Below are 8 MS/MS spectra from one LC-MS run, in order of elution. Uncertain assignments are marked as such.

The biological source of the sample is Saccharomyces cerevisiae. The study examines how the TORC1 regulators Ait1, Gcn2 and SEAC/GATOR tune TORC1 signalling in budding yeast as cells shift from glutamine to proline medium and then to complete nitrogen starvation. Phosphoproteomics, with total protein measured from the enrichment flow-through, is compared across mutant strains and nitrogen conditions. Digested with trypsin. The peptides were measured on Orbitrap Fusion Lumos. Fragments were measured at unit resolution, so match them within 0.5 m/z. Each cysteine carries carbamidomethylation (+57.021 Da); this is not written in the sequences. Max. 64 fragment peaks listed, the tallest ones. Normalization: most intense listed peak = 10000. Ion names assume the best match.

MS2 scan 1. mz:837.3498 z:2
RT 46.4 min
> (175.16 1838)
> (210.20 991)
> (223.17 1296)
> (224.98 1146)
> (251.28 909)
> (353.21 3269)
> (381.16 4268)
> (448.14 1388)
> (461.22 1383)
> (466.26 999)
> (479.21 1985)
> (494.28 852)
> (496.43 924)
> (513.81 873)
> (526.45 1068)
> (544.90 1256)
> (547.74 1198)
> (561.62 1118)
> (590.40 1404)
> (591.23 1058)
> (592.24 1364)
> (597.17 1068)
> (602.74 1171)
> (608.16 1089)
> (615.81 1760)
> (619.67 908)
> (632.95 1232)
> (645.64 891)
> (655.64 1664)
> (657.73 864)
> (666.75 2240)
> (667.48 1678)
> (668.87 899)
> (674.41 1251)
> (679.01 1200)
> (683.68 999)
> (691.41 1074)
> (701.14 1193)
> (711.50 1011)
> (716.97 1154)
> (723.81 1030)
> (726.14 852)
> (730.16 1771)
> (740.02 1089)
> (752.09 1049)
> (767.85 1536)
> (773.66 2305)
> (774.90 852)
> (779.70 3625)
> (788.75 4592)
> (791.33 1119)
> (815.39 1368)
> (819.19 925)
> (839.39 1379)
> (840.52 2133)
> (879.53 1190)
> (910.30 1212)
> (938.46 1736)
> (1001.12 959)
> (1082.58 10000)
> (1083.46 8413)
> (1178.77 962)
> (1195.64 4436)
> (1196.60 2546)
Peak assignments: 175.16 y1, 381.16 b4-H3PO4, 479.21 b4, 494.28 b5-H3PO4, 592.24 b5, 788.75 prec-H3PO4++, 839.39 y8, 938.46 y9 or b10-H3PO4, 1082.58 y11, 1083.46 y11 isotope, 1195.64 y12, 1196.60 y12 isotope
Top hit: S(ph)SSHIGSVSNSSSSDR
Probability: 0.55
Not ruled out: SS(ph)SHIGSVSNSSSSDR - 0.20; SSS(ph)HIGSVSNSSSSDR - 0.15
The doubt is over which residue is modified.

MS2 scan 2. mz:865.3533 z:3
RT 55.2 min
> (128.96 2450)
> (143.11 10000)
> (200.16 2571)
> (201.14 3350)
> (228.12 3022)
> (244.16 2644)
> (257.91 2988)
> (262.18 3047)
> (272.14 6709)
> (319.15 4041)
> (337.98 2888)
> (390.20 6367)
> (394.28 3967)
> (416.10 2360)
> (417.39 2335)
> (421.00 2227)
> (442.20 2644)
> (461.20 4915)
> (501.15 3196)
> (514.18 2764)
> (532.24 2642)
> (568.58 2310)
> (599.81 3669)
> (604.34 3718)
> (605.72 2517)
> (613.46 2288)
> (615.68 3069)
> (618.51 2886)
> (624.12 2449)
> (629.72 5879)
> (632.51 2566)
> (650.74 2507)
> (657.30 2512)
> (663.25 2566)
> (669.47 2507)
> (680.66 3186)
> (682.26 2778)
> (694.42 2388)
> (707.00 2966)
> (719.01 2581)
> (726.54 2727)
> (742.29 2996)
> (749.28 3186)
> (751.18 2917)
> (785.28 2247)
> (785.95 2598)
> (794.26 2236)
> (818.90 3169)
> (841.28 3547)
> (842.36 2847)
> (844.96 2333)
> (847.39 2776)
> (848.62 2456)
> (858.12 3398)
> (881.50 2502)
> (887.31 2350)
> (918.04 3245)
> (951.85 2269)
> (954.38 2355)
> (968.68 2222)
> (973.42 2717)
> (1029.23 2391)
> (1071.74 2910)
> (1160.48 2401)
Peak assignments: no assignments
Top hit: no reliable match

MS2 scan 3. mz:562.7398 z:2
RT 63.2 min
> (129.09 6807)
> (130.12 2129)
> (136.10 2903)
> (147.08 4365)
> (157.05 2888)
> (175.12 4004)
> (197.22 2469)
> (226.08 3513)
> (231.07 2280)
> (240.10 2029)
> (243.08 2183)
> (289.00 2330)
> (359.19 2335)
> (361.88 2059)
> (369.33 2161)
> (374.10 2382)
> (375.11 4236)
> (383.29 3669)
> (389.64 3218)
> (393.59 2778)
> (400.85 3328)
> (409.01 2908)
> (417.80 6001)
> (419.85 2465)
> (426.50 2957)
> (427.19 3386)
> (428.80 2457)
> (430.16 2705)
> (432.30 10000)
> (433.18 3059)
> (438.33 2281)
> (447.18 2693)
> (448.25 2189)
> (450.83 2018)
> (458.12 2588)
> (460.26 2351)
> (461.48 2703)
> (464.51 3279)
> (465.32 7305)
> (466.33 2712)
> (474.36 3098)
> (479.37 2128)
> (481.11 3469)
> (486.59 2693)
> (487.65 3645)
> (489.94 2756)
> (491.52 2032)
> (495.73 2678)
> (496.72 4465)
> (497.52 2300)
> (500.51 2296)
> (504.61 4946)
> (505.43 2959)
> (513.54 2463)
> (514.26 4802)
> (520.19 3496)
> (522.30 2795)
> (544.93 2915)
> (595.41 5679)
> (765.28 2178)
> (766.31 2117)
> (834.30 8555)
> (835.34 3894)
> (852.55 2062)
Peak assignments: 136.10 immonium Y, 147.08 a2, 157.05 b2-H2O, 175.12 y1 or b2, 383.29 y7-H3PO4++, 432.30 y4, 433.18 y4 isotope, 595.41 y5, 852.55 y8-H3PO4 or b9-H3PO4
Top hit: SSSS(ph)TYGSIR
Probability: 0.35
Not ruled out: SSSST(ph)YGSIR - 0.20; S(ph)SSSTYGSIR - 0.20; SS(ph)SSTYGSIR - 0.15
The doubt is over which residue is modified.

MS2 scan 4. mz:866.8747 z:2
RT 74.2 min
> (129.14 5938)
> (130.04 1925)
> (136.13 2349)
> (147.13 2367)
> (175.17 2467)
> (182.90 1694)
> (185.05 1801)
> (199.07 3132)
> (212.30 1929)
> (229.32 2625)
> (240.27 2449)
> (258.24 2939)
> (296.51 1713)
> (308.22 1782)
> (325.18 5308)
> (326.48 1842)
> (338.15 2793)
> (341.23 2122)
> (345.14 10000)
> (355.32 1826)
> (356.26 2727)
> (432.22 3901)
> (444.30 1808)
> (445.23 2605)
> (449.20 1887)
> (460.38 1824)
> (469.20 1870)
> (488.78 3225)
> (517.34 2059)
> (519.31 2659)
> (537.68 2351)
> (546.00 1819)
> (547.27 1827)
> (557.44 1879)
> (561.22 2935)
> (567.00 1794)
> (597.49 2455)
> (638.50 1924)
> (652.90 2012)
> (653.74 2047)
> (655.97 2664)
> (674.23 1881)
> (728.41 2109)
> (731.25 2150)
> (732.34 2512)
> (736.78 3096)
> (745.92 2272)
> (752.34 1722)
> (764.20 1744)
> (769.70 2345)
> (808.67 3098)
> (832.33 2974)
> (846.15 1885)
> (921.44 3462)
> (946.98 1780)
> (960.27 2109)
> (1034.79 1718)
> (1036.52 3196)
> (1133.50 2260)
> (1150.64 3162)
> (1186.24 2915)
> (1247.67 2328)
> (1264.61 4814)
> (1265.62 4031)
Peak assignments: 129.14 y1-H2O, 147.13 y1, 258.24 b3-H3PO4, 338.15 b3-H2O, 345.14 y3, 356.26 b3, 432.22 y4, 469.20 b4, 519.31 y5, 921.44 y9, 1036.52 y10, 1133.50 y11-NH3, 1150.64 y11, 1264.61 y12, 1265.62 y12 isotope
Top hit: SS(ph)TINNDSDSLSSPTK
Probability: 0.35
Not ruled out: S(ph)STINNDSDSLSSPTK - 0.35; SST(ph)INNDSDSLSSPTK - 0.30
The doubt is over which residue is modified.

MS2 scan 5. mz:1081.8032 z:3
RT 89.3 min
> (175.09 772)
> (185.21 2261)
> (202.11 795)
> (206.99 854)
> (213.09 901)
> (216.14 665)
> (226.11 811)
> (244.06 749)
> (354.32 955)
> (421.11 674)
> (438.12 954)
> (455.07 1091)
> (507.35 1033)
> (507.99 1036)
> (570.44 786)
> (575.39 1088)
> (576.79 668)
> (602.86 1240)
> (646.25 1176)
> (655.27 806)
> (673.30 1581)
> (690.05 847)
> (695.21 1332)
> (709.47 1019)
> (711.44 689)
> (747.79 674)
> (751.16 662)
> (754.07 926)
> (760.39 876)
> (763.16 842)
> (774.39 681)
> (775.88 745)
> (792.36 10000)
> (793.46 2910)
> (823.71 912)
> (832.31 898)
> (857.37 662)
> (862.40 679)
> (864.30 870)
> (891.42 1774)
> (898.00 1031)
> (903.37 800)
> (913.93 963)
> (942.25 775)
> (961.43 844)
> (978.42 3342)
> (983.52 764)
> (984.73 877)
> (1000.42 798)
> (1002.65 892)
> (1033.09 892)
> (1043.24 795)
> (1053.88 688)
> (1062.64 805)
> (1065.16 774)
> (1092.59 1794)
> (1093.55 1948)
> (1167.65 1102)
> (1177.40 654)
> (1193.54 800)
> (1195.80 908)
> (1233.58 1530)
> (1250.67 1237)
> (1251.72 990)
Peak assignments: no assignments
Top hit: none found

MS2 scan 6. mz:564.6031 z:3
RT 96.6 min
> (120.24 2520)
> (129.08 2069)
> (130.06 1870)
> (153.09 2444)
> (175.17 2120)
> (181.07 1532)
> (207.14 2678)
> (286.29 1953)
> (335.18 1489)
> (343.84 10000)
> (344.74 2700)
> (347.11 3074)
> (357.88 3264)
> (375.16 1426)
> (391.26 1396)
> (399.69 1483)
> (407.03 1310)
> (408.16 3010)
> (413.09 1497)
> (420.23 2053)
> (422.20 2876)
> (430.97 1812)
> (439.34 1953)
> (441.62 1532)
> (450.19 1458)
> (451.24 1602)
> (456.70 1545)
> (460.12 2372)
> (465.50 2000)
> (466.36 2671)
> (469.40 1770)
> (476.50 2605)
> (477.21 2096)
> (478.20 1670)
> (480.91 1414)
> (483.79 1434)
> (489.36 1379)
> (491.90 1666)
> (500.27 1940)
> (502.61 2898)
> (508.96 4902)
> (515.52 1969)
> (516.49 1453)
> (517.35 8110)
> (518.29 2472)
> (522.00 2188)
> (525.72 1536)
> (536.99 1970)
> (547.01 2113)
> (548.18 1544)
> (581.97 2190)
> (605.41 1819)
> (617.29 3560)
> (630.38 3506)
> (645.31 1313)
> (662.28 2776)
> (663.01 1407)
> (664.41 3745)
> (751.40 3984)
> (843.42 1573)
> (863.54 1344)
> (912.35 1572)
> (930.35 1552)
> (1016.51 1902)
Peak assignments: 120.24 immonium F, 175.17 y1, 347.11 y3, 357.88 b6-H3PO4++, 422.20 b7-H3PO4++, 489.36 y9++, 500.27 y5-NH3, 517.35 y5, 518.29 y5 isotope, 664.41 y6, 751.40 y7, 843.42 b7-H3PO4
Top hit: YREVS(ph)PESFGLTAR
Probability: 0.80
Not ruled out: something unlisted - 0.20

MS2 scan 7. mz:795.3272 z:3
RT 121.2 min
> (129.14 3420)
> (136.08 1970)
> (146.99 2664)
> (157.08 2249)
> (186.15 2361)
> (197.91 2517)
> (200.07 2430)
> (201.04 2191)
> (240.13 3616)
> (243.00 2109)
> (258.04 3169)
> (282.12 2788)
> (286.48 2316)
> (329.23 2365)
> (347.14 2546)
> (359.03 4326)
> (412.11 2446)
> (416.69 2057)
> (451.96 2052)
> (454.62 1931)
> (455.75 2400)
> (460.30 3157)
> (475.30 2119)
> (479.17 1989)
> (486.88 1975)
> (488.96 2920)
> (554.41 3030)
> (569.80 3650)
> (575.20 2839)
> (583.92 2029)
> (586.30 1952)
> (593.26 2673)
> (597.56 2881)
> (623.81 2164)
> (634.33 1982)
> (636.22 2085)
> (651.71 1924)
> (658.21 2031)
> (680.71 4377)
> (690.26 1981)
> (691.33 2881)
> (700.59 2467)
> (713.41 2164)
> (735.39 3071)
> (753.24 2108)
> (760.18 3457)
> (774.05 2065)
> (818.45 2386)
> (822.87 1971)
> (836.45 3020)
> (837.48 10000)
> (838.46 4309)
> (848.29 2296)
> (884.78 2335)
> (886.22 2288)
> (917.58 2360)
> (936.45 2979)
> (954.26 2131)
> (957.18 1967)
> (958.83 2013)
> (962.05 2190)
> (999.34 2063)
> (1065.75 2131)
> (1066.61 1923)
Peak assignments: 129.14 y1-H2O, 146.99 y1, 200.07 y2-H2O, 240.13 b2-H2O, 258.04 b2, 329.23 y3-H2O, 347.14 y3, 460.30 y4, 575.20 y5, 690.26 y6 or b6-H3PO4, 837.48 y7, 838.46 y7 isotope, 936.45 y8
Top hit: EQFS(ph)SESSGANDEVFDDLEAK
Probability: 0.25
Not ruled out: EQFSS(ph)ESSGANDEVFDDLEAK - 0.25; EQFSSES(ph)SGANDEVFDDLEAK - 0.25; EQFSSESS(ph)GANDEVFDDLEAK - 0.20
The doubt is over which residue is modified.

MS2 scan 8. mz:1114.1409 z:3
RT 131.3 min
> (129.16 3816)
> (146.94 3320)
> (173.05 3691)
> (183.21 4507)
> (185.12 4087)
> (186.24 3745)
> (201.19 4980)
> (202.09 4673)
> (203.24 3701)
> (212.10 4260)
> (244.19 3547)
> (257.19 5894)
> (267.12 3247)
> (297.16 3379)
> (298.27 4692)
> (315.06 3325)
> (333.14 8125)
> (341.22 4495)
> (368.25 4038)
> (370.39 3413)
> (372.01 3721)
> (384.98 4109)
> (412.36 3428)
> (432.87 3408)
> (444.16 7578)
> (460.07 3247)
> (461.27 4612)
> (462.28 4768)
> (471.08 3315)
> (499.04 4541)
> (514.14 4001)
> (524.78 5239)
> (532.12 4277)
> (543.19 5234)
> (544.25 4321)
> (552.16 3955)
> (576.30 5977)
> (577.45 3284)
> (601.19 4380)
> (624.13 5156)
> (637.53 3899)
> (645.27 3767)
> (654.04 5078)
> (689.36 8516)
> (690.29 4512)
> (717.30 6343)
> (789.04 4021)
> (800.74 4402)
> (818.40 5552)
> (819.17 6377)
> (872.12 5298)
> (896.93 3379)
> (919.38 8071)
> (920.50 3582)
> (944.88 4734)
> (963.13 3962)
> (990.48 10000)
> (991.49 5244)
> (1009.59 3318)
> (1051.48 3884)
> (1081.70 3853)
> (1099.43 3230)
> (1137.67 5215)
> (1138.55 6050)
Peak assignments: no assignments
Top hit: unknown